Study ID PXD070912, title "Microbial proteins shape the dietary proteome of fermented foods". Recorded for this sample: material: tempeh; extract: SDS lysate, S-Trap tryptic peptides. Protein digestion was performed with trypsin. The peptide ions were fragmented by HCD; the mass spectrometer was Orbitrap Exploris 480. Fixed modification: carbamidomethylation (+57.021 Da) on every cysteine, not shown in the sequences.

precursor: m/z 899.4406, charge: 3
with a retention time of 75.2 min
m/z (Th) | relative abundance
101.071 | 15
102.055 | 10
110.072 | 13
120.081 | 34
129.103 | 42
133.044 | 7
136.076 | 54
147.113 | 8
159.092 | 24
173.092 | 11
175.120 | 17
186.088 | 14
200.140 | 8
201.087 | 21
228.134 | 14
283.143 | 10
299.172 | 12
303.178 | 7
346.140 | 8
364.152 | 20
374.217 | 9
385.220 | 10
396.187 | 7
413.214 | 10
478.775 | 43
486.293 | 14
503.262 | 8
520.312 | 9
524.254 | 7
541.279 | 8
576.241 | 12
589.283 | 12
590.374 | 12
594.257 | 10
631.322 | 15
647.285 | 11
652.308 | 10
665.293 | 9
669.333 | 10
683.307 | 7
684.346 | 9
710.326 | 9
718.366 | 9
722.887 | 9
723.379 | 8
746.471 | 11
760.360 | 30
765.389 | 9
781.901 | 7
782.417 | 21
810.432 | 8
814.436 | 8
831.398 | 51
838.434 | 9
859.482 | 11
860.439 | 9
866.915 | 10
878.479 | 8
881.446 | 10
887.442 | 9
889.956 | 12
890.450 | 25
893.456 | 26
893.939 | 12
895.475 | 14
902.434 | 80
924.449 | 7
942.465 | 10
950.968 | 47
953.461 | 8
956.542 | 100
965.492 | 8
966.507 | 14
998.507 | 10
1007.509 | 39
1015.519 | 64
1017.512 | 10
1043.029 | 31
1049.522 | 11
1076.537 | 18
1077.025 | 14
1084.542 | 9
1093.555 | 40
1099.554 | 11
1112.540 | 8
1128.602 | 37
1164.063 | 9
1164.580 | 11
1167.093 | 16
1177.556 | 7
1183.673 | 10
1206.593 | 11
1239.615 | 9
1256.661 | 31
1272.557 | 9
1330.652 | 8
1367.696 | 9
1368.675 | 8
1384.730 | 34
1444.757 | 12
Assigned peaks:
y1 +K 147.113
y5 520.312
y8 +PEI 859.482
y9 +P 956.542
y9++ 478.775
y12 +GGL 1183.673
y19++ 893.456
y20++ +D 950.968
y21++ +I 1007.509
y22++ +A 1043.029
y23++ +T 1093.555
y24++ +F 1167.093
b2 +EA 201.087
b3 +Y 364.152
b6 +FTA 683.307
y1-H2O 129.103
y20-NH3++ 942.465
y21-H2O++ 998.507
y23-H2O++ 1084.542
y25-H2O++ 1239.615
b3-H2O 346.140
b5-H2O 594.257
b6-H2O 665.293
a1 102.055
a2 173.092
int. GGL 228.134
immonium F 120.081
immonium Y 136.076
Shortlist:
#1 EAYFTAIDGTGADNSGGLPPEISSAKK | 0.99
Formula: C117H182N30O43; Theoretical neutral mass: 2695.2977 Da; Intensity explained: 39%; Precursor neutral mass: 2695.300 Da; Residues the ladder does not order: E1-A2, G9-S15, G16-L18, P20-I22, S23-K26